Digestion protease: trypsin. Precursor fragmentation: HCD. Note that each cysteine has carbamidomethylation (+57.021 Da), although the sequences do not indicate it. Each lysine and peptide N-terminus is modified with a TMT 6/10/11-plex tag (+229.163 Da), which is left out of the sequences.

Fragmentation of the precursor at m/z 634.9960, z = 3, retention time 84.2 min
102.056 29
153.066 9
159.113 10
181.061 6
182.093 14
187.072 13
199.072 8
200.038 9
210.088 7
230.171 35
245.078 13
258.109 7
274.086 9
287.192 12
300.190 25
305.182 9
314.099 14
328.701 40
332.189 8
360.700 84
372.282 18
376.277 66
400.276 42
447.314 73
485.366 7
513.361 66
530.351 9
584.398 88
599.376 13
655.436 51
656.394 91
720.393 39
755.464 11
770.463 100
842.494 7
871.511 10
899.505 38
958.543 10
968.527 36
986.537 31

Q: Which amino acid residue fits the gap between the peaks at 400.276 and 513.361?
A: gap=113.085; residue=leucine or isoleucine (L/I); residue mass=113.084

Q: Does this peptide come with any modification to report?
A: Yes, record phosphorylation on S11 and oxidation on M12.

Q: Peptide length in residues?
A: A total of 14 residues.

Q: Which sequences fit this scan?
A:
1. GILAADESVGS(+79.97)M(+15.99)AK: 99%

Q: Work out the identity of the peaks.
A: 102.056 = imm. E | 187.072 = internal AD | 230.171 = cleaved tag | 245.078 = internal DE | 258.109 = internal AAD | 287.192 = b1 | 332.189 = y4-H3PO4++ | 360.700 = y5-H3PO4++ | 372.282 = a2 | 376.277 = y1 | 400.276 = b2 | 447.314 = y2 | 485.366 = a3 | 513.361 = b3 | 530.351 = y3-CH4SO | 584.398 = b4 | 655.436 = b5 | 720.393 = y5-H3PO4 | 770.463 = b6 | 871.511 = a7 | 899.505 = b7 | 958.543 = a8 | 968.527 = b8-H2O | 986.537 = b8

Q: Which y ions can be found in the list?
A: y1 and y2.

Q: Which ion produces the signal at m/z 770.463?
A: mz=770.463; ion=b6; description=the first 6 residues (GILAAD), charge 1+

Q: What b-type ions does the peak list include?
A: b1, b2, b3, b4, b5, b6, b7 and b8.

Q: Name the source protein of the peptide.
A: Fructose-bisphosphate aldolase C (Aldoc, P05063), residues 29 to 42.